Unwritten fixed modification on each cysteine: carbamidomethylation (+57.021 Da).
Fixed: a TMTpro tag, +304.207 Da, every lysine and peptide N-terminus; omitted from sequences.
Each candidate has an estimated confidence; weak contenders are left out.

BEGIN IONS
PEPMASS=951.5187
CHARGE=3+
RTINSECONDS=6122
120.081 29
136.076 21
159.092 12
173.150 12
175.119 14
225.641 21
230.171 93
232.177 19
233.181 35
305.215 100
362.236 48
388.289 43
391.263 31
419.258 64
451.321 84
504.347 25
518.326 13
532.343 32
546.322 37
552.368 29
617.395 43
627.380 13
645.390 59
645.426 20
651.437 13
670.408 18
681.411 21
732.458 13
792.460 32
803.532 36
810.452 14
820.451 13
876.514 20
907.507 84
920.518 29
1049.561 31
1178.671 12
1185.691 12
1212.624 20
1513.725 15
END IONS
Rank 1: GPSVFQEYWDKPEETK (very high)
Modifications: only the fixed ones | Chemical formula: C113[13C]21H201N23[15N]6O38 | Calculated mass: 2851.5214 Da | Error: +4.5 ppm | Matched intensity: 59% | Cleavages seen: 13 of 15 | From protein: Acyl-CoA synthetase family member 3 (Acsf3, D3ZUX7) | Residues: 510-525 | Precursor neutral mass: 2851.534 Da
Identified fragments: 305.215 tag ion | 451.321 y1 | 907.507 y5 | 645.390 b4 | 362.236 b1 | 617.395 a4 | 546.322 b3 | 792.460 b5 | 1049.561 b7 | 920.518 b6 | 552.368 y2 | 120.081 imm(F) | 681.411 y3 | 136.076 imm(Y) | 1212.624 b8 | 670.408 y6++ | 1513.725 b10 | 810.452 y4 | 518.326 a3 | 627.380 b4-H2O | 159.092 imm(W)

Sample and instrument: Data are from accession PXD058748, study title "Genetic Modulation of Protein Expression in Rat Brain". Material from Rattus norvegicus was analysed. Recorded for this sample: material: whole brain. Enzymatic digestion was performed using trypsin. Which instrument and fragmentation? Orbitrap Fusion and HCD.